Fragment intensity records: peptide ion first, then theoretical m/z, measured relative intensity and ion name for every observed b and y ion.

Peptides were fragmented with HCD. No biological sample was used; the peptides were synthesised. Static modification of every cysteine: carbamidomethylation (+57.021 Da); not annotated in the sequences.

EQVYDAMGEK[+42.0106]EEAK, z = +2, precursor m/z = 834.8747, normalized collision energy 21
147.113 50 y1
218.150 90 y2
258.108 430 b2
347.193 100 y3
357.177 340 b3
476.235 140 y4
520.240 90 b4
635.267 70 b5
646.341 270 y5
656.790 170 y11^2
706.304 290 b6
770.353 30 y13^2
775.383 120 y6
832.405 999 y7
837.345 160 b7
894.366 10 b8
963.445 569 y8
1023.409 50 b9
1034.482 450 y9
1149.509 649 y10
1193.514 30 b10
1312.573 819 y11
1322.557 40 b11
1411.641 350 y12
1522.637 50 b13

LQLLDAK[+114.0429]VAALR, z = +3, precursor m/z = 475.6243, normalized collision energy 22
175.119 40 y1
242.150 470 b2
265.176 20 y5^2
288.203 60 y2
355.234 130 b3
359.240 210 y3
386.245 100 y6^2
421.764 150 y7^2
430.277 559 y4
448.764 80 b7^2
468.318 70 b4
479.277 130 y8^2
529.346 440 y5
535.819 230 y9^2
583.345 120 b5
592.362 999 y10^2
654.382 90 b6
656.391 160 y11^2
896.520 80 b7
957.548 40 y8

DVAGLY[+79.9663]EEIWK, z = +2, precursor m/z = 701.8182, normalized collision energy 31
147.113 619 y1
215.103 999 b2
286.140 270 b3
333.192 490 y2
343.161 220 b4
446.276 190 y3
530.741 579 y7^2
559.252 599 y8^2
594.770 519 y9^2
704.361 260 y5
947.391 909 y6
1060.475 360 y7
1117.497 899 y8
1188.534 729 y9

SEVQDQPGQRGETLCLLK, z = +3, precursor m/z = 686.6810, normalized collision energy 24
147.113 20 y1
217.082 370 b2
260.197 10 y2
316.150 120 b3
444.209 40 b4
545.308 20 y9^2
559.236 40 b5
637.848 20 y11^2
686.374 999 y12^2
750.404 170 y13^2
807.917 430 y14^2
871.946 490 y15^2
921.481 340 y16^2
933.507 10 y8

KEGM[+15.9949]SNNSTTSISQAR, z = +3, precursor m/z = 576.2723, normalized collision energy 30
175.119 40 y1
246.156 70 y2
258.145 20 b2
287.669 40 y5^2
315.166 10 b3
331.185 30 y6^2
374.215 120 y3
381.709 60 y7^2
389.163 150 b7^2
432.679 170 b8^2
461.247 999 y4
483.203 30 b9^2
549.234 20 b5
574.331 559 y5
577.243 20 b11^2
661.363 969 y6
663.277 50 b6
762.410 789 y7
777.320 200 b7
863.458 240 y8
864.352 80 b8
950.490 60 y9
965.399 90 b9
1066.447 40 b10
1153.479 30 b11

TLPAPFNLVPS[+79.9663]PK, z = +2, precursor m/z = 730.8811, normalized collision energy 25
215.139 60 b2
244.166 10 y2
312.192 20 b3
383.229 30 b4
508.217 100 y4
539.770 260 y9^2
607.285 30 y5
623.815 999 y11^2
680.357 20 y12^2
720.369 10 y6
834.412 10 y7
1078.533 200 y9
1149.570 20 y10
1246.623 160 y11

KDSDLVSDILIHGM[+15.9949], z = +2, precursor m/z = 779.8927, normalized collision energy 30
166.053 70 y1
223.075 150 y2
244.129 180 b2
331.161 50 b3
360.134 999 y3
446.188 270 b4
473.218 280 y4
487.245 20 b9^2
559.272 220 b5
586.302 130 y5
658.341 320 b6
668.859 270 b12^2
697.370 210 b13^2
699.386 130 y6
745.373 60 b7
814.413 100 y7
860.400 170 b8
901.445 470 y8
973.484 160 b9
1000.513 230 y9
1086.568 260 b10
1113.597 80 y10
1199.652 320 b11
1228.624 30 y11
1315.656 50 y12
1336.711 30 b12
1430.683 50 y13

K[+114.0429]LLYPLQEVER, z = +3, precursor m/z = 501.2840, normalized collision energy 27
175.119 80 y1
304.162 80 y2
316.692 30 b4^2
330.669 40 y5^2
356.229 30 b2
365.218 170 b5^2
403.230 170 y3
421.760 20 b6^2
435.738 130 y7^2
469.313 130 b3
485.790 10 b7^2
517.269 30 y8^2
532.273 559 y4
632.377 999 b4
660.331 839 y5
729.429 170 b5
773.415 100 y6
842.513 210 b6
870.468 80 y7
970.572 10 b7

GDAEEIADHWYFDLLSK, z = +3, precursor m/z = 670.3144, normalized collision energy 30
147.113 350 y1
173.056 470 b2
234.145 749 y2
244.093 400 b3
347.229 240 y3
373.135 80 b4
460.313 300 y4
575.340 110 y5
604.809 200 y9^2
662.322 180 y10^2
697.841 679 y11^2
722.408 230 y6
754.383 669 y12^2
818.904 999 y13^2
883.425 629 y14^2
885.472 370 y7
918.944 549 y15^2
1071.551 360 y8
1208.610 30 y9
1323.637 70 y10